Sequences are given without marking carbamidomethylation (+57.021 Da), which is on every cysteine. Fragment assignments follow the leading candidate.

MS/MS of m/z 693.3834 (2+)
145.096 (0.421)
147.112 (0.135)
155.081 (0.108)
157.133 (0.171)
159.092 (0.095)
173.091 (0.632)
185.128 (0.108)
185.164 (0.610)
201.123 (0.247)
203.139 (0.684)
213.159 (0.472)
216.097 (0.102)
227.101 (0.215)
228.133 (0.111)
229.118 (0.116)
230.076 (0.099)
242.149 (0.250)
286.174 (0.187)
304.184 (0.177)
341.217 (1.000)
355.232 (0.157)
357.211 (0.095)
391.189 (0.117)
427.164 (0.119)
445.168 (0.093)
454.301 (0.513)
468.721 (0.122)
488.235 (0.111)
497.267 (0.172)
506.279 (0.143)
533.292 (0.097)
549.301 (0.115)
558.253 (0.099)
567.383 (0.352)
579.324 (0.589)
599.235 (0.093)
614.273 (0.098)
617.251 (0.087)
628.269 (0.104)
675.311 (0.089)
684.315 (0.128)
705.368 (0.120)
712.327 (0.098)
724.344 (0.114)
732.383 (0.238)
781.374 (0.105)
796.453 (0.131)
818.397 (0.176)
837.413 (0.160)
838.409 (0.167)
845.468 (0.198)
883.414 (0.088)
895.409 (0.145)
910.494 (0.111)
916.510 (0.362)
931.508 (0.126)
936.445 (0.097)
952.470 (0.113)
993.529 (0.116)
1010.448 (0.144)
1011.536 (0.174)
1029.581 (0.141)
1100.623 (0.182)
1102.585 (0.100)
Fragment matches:
| m/z | ion |
|---|---|
| 203.139 | y2 |
| 304.184 | y3 |
| 213.159 | b2 |
| 341.217 | b3 |
| 454.301 | b4 |
| 567.383 | b5 |
| 796.453 | b7 |
| 910.494 | b8 |
| 1011.536 | b9 |
| 185.128 | y2-H2O |
| 286.174 | y3-H2O |
| 357.211 | y4-H2O |
| 993.529 | b9-H2O |
| 185.164 | a2 |
| 355.232 | int LQL |
| 445.168 | int NDNT |
Proposed peptides:
#1 VLQLINDNTATAL	high, 99%
Chemical formula: C60H104N16O21
Explained intensity: 39%
Bond coverage: 9 of 12

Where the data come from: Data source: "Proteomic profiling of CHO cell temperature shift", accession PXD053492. Source organism: Cricetulus griseus. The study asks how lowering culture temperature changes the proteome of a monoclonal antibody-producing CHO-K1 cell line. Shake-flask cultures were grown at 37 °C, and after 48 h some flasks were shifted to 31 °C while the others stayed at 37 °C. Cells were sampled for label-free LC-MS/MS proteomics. Sample conditions: strain: CHO-K1 (monoclonal antibody producing); material: cells; medium: SFM-II; treatment: temperature shift to 31 °C. Protein cleavage by trypsin. Instrument: Orbitrap Eclipse, HCD.